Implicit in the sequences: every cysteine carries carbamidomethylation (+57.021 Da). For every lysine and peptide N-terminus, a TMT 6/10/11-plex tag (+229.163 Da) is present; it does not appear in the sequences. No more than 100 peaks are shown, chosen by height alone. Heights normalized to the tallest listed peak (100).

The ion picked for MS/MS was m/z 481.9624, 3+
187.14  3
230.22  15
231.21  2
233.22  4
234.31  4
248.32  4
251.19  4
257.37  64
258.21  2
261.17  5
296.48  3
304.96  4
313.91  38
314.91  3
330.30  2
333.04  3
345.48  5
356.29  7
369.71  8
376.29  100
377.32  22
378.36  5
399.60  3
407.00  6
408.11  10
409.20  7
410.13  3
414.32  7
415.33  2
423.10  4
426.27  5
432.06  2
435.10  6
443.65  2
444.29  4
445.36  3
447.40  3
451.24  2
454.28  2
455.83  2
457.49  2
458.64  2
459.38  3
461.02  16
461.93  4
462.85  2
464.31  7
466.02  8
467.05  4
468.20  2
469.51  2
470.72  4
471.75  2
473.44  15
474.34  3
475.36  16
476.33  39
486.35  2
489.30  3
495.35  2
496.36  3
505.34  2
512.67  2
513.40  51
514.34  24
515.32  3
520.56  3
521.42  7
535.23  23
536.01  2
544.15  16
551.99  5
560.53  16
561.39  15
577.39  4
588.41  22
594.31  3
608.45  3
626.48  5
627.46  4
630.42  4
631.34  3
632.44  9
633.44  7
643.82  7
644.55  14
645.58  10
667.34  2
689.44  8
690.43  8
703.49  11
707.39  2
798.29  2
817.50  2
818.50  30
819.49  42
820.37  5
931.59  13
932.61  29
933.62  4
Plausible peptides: {"LAAFGQ[Deamidated]LHK": 0.90}
Formula: C62[13C]8H112N14[15N]2O16; Theoretical neutral mass: 1442.8651 Da; Precursor mass error: +0.2 ppm; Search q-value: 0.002; Protein: Interleukin enhancer-binding factor 3 (ILF3, Q12906); Residues: 324-332; Taxon: Homo sapiens; Residues whose order the peaks leave open: L1-A2, A3-F4
Annotation: 257.37 [y2^2+], 313.91 [y3^2+], 376.29 [y1], 377.32 [y1 isotope], 414.32 [b2], 415.33 [b2 isotope], 476.33 [prec-H2O^3+], 495.35 [y2-H2O], 496.36 [y2-NH3], 513.40 [y2], 535.23 [b8^2+], 608.45 [y3-H2O], 626.48 [y3], 632.44 [b4], 689.44 [b5], 818.50 [b6], 931.59 [b7]

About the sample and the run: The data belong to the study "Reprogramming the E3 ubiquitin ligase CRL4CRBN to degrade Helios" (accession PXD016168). organism=Homo sapiens. Sample conditions: run type: fraction series; strain: Jurkat; material: cells; health: T-cell acute lymphoblastic leukemia cell line; time: 4 hours; tmt channels: vehicle (DMSO) x3, ALV1 1 µM, ALV2 1 µM; fraction: 24. Digestion was done with trypsin. Spectra from Orbitrap Fusion Lumos, fragmentation method CID. Fragment tolerance: 0.5 m/z.